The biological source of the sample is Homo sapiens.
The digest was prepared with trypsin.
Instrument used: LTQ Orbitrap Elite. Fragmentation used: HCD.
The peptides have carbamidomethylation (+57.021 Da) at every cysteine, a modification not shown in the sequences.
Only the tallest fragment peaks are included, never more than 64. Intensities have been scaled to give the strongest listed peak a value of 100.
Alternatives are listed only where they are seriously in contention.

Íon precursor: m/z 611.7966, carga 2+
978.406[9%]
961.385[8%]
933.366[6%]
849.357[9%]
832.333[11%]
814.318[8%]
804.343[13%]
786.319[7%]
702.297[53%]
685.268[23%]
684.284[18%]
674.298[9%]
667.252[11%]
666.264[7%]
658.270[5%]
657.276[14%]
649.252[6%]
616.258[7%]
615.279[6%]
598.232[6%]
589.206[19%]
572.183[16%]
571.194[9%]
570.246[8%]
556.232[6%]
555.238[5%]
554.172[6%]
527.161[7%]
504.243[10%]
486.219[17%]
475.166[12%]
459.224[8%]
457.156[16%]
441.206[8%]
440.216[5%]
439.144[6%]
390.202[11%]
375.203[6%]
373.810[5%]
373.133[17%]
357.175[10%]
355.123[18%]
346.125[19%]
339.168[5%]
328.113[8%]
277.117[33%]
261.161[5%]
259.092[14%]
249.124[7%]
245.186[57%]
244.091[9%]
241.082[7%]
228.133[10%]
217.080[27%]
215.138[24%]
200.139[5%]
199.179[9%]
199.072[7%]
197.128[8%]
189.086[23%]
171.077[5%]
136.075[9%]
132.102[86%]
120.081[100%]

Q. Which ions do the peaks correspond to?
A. imm(F) (120.081), y1 (132.102), y2 (245.186), b6 (702.297), internal-FE (277.117), b2 (217.080), b6-NH3 (685.268), a2 (189.086), b3 (346.125), b5 (589.206), internal-EEN-H2O (355.123), b6-H2O (684.284), internal-EENL (486.219), internal-EEN (373.133), b4-H2O (457.156), b5-NH3 (572.183), internal-EE (259.092), b4 (475.166), internal-LFE (390.202), b7-NH3 (832.333), internal-NL (228.133), internal-ENL (357.175), internal-ENLF (504.243), internal-EN (244.091), b5-H2O (571.194), b8 (978.406), a6 (674.298), b7 (849.357), b3-H2O (328.113), b8-NH3 (961.385), b2-H2O (199.072), internal-EE-H2O (241.082), internal-FE-CO (249.124), internal-NLF (375.203), internal-ENL-H2O (339.168), internal-NL-CO (200.139), internal-LF (261.161)

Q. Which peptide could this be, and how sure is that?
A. SEEENLFEII - 99%

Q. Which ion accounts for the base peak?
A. The annotation at m/z 120.081 is imm(F), which stands for the immonium ion of phenylalanine.